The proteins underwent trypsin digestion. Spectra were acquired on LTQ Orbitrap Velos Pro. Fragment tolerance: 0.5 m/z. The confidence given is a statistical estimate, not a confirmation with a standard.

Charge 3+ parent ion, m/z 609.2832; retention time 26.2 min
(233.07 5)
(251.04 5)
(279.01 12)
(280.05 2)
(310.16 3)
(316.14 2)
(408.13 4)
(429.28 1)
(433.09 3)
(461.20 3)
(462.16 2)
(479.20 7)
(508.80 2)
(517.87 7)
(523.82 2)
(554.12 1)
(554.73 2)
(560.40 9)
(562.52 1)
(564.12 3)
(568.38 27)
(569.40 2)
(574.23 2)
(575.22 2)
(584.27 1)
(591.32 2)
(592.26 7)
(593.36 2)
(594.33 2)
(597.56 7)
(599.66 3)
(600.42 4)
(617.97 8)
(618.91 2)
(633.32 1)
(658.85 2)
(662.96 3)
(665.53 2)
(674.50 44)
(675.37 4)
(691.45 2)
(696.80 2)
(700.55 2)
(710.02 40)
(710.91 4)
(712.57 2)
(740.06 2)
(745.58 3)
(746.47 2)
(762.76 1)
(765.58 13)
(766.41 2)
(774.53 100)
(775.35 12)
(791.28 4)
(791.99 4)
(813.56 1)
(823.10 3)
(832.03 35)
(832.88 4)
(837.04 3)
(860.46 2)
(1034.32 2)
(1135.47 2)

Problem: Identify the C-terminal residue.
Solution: K (lysine).

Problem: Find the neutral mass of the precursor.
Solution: Take the m/z, subtract 1.00728, multiply what remains by 3, and you get 1824.828 Da.

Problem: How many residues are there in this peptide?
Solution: It contains 15 residues.

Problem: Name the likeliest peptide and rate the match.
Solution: YDEALVTC[Propionamide]DNHAIYK
Match confidence: 0.90

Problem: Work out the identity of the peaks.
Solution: 251.04: a2, 279.01: b2, 310.16: y2, 408.13: b3, 461.20: b4-18, 479.20: b4, 508.80: y8-18^2, 517.87: y8^2, 568.38: y9^2, 592.26: b5, 593.36: b5 13C, 617.97: y10^2, 674.50: y11^2, 691.45: b6, 710.02: y12^2, 745.58: y6, 765.58: y13-18^2, 774.53: y13^2, 832.03: y14^2, 860.46: y7, 1034.32: y8